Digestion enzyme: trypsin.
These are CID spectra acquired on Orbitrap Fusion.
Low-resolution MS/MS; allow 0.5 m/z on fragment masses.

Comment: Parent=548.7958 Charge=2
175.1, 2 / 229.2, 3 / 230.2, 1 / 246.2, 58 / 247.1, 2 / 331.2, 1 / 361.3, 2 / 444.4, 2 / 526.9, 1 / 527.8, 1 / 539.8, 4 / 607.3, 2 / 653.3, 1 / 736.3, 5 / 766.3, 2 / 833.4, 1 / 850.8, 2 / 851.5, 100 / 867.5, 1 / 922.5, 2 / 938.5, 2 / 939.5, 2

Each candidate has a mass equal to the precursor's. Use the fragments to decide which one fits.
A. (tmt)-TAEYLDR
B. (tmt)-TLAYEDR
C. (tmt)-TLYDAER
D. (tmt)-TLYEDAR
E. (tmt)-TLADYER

Which one? D, (tmt)-TLYEDAR. In terms of matched b and y ions, the counts are 4 for A, 6 for B, 7 for C, 11 for D and 6 for E.

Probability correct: 0.99
Interpreted peaks: b5 at 851.5, y2 at 246.2, b4 at 736.3, precursor-H2O 2+ at 539.8, y2-NH3 at 229.2, y1 at 175.1, b6 at 922.5, y3 at 361.3, b1 at 331.2, b5-H2O at 833.4